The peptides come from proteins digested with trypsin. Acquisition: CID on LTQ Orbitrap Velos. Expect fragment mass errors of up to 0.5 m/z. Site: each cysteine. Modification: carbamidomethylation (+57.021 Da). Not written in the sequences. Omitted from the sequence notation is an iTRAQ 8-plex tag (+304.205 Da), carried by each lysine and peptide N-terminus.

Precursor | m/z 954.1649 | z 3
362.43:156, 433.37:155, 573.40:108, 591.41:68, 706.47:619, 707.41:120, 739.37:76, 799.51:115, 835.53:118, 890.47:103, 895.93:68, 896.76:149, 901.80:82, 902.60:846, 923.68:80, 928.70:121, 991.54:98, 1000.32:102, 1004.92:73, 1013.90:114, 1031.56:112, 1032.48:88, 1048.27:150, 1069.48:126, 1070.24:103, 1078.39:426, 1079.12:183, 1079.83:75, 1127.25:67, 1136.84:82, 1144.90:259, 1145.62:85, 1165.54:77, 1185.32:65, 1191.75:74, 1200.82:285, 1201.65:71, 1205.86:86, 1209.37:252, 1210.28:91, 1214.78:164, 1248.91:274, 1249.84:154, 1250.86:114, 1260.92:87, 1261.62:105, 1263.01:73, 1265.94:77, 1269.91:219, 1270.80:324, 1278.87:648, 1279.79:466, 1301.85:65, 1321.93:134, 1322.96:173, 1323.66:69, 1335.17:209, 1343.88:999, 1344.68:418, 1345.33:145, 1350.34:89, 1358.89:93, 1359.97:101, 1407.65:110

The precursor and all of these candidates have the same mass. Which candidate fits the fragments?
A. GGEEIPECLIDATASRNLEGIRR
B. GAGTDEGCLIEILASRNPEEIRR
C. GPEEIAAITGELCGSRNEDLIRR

B, peptide GAGTDEGCLIEILASRNPEEIRR.

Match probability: 0.99
Annotated peaks: {"b22^2": 1343.88, "b10": 1278.87, "b5": 706.47, "b10 M+1": 1279.79, "y18^2": 1078.39, "b19^2": 1144.90, "b20^2": 1209.37, "y21^2": 1214.78, "b1": 362.43, "b2": 433.37, "y8 or y18-H2O^2": 1069.48, "b5 M+1": 707.41, "b6": 835.53, "y6": 799.51, "y17^2": 1013.90, "b17^2": 1031.56, "b11": 1407.65, "y4": 573.40, "y21-H2O^2": 1205.86, "b21^2": 1265.94, "b9": 1165.54, "b4": 591.41}